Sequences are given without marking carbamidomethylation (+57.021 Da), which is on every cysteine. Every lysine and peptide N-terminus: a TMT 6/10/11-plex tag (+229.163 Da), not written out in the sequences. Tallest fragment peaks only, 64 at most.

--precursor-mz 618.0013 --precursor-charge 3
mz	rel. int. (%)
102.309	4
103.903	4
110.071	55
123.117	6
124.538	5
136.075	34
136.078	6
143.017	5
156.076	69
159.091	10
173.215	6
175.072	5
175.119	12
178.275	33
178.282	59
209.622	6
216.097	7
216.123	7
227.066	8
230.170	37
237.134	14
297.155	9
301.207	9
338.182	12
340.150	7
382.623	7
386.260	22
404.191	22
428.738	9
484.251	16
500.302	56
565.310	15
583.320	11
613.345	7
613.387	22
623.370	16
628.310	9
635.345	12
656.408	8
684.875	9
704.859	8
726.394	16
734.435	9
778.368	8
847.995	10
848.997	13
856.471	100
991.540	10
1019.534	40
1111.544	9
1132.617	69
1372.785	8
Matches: {"GVNLQDYLHVTNIH": "confident"}
Mods: only the fixed ones; Molecular formula: C80[13C]4H131N22[15N]O24; Calculated monoisotopic mass: 1850.9842 Da; Bond coverage: 10 of 13; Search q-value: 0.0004; Order taken from the database: G1-V2, T11-I13
Identified fragments: 110.071 imm(H), 136.075 imm(Y), 156.076 y1, 216.097 int TN, 230.170 tag ion, 237.134 int HV, 338.182 int HVT, 386.260 b2, 484.251 y4, 500.302 b3, 565.310 y5-18, 583.320 y5, 613.387 b4, 635.345 b9^2, 684.875 b10^2, 726.394 b11-18^2, 856.471 b6, 991.540 a7, 1019.534 b7, 1111.544 y9, 1132.617 b8

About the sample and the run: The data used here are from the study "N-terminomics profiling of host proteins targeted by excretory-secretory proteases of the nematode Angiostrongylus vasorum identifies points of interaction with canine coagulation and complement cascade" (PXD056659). Species listed for the study: Canis lupus familiaris and Angiostrongylus vasorum. The sample: material: plasma (citrate); health: healthy; tmt channels: Angiostrongylus vasorum ESP-treated and PBS control, 5 dogs each; extract: post-polymer N-terminal peptides (TAILS). Proteins were digested with trypsin. Fragment spectra were generated by HCD and measured on Orbitrap Fusion Lumos.